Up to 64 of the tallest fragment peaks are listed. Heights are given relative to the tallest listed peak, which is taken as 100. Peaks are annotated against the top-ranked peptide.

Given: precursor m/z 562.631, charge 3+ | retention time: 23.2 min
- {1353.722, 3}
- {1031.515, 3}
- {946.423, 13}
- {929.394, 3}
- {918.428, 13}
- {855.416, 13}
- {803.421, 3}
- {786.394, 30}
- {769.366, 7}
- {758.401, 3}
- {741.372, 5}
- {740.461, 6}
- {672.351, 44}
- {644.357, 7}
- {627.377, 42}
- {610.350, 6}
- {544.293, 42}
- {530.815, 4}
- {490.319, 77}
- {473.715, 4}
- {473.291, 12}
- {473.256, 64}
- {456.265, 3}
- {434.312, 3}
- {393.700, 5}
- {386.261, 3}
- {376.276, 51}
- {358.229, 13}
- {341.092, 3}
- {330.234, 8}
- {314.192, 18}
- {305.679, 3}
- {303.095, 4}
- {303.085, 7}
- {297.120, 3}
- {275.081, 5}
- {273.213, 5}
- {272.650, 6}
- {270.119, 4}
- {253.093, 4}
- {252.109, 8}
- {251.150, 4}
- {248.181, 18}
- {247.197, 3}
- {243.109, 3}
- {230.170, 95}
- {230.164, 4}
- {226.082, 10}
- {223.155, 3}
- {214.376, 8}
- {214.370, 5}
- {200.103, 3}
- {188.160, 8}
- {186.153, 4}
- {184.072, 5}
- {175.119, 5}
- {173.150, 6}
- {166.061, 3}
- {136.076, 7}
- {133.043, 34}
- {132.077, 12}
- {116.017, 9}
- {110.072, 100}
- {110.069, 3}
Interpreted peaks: {"376.28": "y1", "490.32": "y2", "627.38": "y3", "314.19": "y3++", "740.46": "y4", "358.23": "b1", "473.26": "b2", "544.29": "b3", "672.35": "b4", "786.39": "b5", "946.42": "b6", "473.29": "y2-NH3", "610.35": "y3-NH3", "305.68": "y3-NH3++", "769.37": "b5-NH3", "929.39": "b6-NH3", "330.23": "a1", "644.36": "a4", "758.40": "a5", "918.43": "a6", "200.10": "AQ internal", "223.16": "IH-CO internal", "243.11": "QN internal", "251.15": "IH internal", "252.11": "HN internal", "275.08": "NC[Carbamidomethyl] internal", "110.07": "Imm-H", "133.04": "Imm-C(cam)", "230.17": "cleaved tag"}
What it could be:
1) [TMT6plex]-QDAQNC[Carbamidomethyl]IHNK[TMT6plex] | 99%
Mods: a TMT 6/10/11-plex tag on the N-terminus, carbamidomethylation on C6 and a TMT 6/10/11-plex tag on K10
Formula: C64[13C]8H118N20[15N]2O22S
Calculated monoisotopic mass: 1684.8721 Da
Matched intensity: 79%
Bonds covered: 9 of 9
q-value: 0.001
Neutral mass: 1684.871 Da
Stretches of unproven order: none

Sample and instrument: The sample was sourced from Plasmodium falciparum. Conditions of this sample: run type: fraction series; material: live cells; treatment: SC83288 dose series and vehicle (DMSO); thermal challenge temperature: 37 °C; TMT channels: 10-point SC83288 concentration range and DMSO; fraction: 8. The peptides come from proteins digested with trypsin. Precursors were fragmented using HCD; instrument: Q Exactive.